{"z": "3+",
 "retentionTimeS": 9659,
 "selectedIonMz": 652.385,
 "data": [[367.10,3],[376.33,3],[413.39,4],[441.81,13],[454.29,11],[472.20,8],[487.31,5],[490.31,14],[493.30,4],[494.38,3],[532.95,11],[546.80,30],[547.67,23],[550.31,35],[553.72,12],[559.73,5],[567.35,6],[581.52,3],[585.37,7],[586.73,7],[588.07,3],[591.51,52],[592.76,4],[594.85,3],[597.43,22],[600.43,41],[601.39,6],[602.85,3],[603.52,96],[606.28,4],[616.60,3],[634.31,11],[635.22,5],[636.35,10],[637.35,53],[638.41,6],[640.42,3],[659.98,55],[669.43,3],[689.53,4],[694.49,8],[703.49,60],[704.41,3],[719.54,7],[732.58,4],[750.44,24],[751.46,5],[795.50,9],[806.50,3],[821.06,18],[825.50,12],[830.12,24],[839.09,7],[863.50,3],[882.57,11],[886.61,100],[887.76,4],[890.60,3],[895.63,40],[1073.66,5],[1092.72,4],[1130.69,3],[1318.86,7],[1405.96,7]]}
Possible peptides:
1. (tmt)-GTVLPQGPLLLSPSSLF [very high]
Chemical formula: C89[13C]4H152N19[15N]O25
Share of listed intensity explained: 71%
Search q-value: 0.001
Neutral mass: 1954.133 Da
Peptide ends: one end was not made by the enzyme
Residues the ladder does not order: G1-V3, P5-Q6, P13-S14
Explained peaks:
b7^2: 441.81
b3: 487.31
b8^2: 490.31
b9^2: 546.80
y5: 550.31
b4: 600.43
b4 M+1: 601.39
b10^2: 603.52
y6: 637.35
y6 M+1: 638.41
b11^2: 659.98
b12-H2O^2: 694.49
b12^2: 703.49
y7: 750.44
y7 M+1: 751.46
b14^2: 795.50
b6: 825.50
b15-H2O^2: 830.12
b15^2: 839.09
y8: 863.50
b7: 882.57
b16-H2O^2: 886.61
b16^2: 895.63
y10: 1073.66
b9: 1092.72
y11: 1130.69
b11: 1318.86
b12: 1405.96

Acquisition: The sample under study is from Homo sapiens. The sample: fraction: 2. The protease here was trypsin. Mass spectrometer: Orbitrap Fusion Lumos. Fragmentation method: CID. Low-resolution MS/MS; allow 0.5 m/z on fragment masses.